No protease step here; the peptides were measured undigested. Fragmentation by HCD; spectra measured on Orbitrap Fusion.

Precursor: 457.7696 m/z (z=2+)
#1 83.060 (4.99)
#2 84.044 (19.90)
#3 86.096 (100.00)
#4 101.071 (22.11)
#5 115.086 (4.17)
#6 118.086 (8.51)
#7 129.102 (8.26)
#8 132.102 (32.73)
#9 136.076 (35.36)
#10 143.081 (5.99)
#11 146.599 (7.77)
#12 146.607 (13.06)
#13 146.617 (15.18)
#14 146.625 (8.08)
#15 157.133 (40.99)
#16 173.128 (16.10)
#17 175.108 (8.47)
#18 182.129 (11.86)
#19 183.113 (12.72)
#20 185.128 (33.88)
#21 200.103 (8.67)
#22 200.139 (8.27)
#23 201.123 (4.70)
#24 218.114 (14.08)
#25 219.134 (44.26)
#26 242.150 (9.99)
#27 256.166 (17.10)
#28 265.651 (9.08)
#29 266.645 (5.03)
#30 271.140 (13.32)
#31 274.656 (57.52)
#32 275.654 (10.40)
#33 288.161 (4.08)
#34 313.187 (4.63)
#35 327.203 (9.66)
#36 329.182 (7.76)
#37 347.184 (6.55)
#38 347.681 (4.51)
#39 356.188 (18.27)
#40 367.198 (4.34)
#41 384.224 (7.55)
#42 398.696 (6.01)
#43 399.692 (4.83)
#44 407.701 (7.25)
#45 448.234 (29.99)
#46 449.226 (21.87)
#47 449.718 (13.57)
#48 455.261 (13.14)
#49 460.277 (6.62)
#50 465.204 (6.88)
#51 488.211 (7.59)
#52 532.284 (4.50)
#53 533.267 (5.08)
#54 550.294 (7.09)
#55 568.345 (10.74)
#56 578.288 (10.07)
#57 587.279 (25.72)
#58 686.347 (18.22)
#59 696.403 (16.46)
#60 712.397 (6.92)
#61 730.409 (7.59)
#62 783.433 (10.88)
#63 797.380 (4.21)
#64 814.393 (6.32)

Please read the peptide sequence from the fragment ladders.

The 2+ precursor ion, m/z 457.7696, has neutral mass 913.525 Da.

In the y series, reading runs from the C-terminus and begins at water plus a proton (19.018):
y1 132.102: +113.084 = L/I
y2 219.134: +87.032 = S
y4 460.277: +241.143 = a mass that would fit L/I + Q
y? 730.409: +270.132 = a mass that would fit N + R
The gap from the last y ion to the whole peptide (MH+) is 184.12, which corresponds to a mass that would fit A + L/I

b series | from N-terminus | start H+ (1.007):
b2 185.128: +184.121 = a mass that would fit A + L/I
b3 256.166: +71.038 = A
b4 327.203: +71.037 = A
b5 455.261: +128.058 = Q
b6 568.345: +113.084 = L/I
b7 696.403: +128.058 = Q
b8 783.433: +87.030 = S
MH+ less water exceeds the last b ion by 113.09, corresponding to L/I

Putting the steps together: [184.121 Da]AAQLQSL. This is not a full sequence. L stands for leucine or isoleucine, which have the same mass.

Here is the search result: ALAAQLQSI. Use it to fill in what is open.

Gap 184.121 -> AL (184.121)
Total: 913.523 Da calculated, 913.525 Da from the precursor.

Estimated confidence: near certain
Fragment ions:
y1: 132.102
y2: 219.134
y4: 460.277
y7: 730.409
b2: 185.128
b3: 256.166
b4: 327.203
b5: 455.261
b6: 568.345
b7: 696.403
b8: 783.433
y2-H2O: 201.123
y3-H2O: 329.182
y7-H2O: 712.397
a2: 157.133
internal AAQ: 271.140
internal AQL: 313.187
internal LAAQ: 384.224
imm. Q-NH3: 84.044
imm. L/I: 86.096
imm. Q: 101.071